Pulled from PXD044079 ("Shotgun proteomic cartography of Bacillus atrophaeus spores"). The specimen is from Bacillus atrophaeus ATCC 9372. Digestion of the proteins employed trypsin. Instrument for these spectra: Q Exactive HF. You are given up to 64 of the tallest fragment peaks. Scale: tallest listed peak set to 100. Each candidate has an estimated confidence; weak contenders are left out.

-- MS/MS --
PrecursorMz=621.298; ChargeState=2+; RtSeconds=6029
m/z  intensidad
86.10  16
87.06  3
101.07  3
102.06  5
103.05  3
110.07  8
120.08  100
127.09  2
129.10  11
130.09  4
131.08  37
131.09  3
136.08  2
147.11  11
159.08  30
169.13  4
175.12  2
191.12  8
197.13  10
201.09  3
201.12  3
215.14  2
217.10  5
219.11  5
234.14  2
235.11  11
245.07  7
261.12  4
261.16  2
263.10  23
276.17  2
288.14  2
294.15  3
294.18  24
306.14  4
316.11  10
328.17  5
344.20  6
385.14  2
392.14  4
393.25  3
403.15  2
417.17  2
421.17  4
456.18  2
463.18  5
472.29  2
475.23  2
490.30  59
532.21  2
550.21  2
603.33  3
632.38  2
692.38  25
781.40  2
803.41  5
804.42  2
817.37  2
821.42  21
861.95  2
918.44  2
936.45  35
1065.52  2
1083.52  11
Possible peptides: {"SAFDEAMPVFK": 0.99}
Molecular formula: C57H84N12O17S | Cleavages seen: 8 of 10 | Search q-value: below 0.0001 | Taxon: Bacillus atrophaeus | Stretches of unproven order: S1-A2, A6-M7
Fragment ions:
imm E 102.06
imm F 120.08
y1-H2O 129.10
y1-NH3 130.09
a2 131.08
y1 147.11
b2 159.08
int. PV-CO 169.13
int. AF-CO 191.12
int. PV 197.13
int. EA 201.09
int. AF 219.11
int. FD-CO 235.11
int. DE 245.07
int. FD 263.10
y2-H2O 276.17
b3-H2O 288.14
y2 294.18
b3 306.14
int. DEA 316.11
int. MPV 328.17
int. PVF 344.20
int. FDE 392.14
y3 393.25
b4 421.17
int. AFDE 463.18
y4-H2O 472.29
y4 490.30
b5-H2O 532.21
b5 550.21
y6 692.38
y7-H2O 803.41
y7 821.42
y8-H2O 918.44
y8 936.45
y9 1083.52